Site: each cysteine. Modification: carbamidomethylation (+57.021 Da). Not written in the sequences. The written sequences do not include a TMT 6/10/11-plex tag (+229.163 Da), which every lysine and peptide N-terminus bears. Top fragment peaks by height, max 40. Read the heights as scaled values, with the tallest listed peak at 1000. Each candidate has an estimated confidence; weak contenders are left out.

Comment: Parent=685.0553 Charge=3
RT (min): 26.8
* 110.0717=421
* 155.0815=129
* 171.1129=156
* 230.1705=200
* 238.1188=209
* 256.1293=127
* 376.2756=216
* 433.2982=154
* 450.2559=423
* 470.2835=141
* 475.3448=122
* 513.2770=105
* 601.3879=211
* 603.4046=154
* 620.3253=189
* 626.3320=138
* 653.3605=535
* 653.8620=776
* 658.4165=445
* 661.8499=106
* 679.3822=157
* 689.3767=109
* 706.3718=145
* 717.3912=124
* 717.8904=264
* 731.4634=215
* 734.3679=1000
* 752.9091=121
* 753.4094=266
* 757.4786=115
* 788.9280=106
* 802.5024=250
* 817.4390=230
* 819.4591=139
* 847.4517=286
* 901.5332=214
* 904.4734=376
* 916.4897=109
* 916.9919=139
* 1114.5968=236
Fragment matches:
376.2756,y1
475.3448,y2
603.4046,y3
731.4634,y4
802.5024,y5
470.2835,y6++
1114.5968,b9
626.3320,b10++
661.8499,b11++
679.3822,precursor-NH3+++
110.0717,immonium H
230.1705,tag ion
Shortlist:
  AQLEEATAAHAQQVK [fairly high]
PTMs: only the fixed ones
Matched intensity: 25%
Bond coverage: 6 of 14
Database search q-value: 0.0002

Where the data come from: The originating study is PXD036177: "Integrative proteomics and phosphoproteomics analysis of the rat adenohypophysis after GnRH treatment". Sample from Rattus norvegicus. Sample details: material: adenohypophysis; multiplexed conditions: negative control and GnRH (gonadorelin) treated. Enzyme used for proteolysis: trypsin. Acquired on Q Exactive HF with HCD.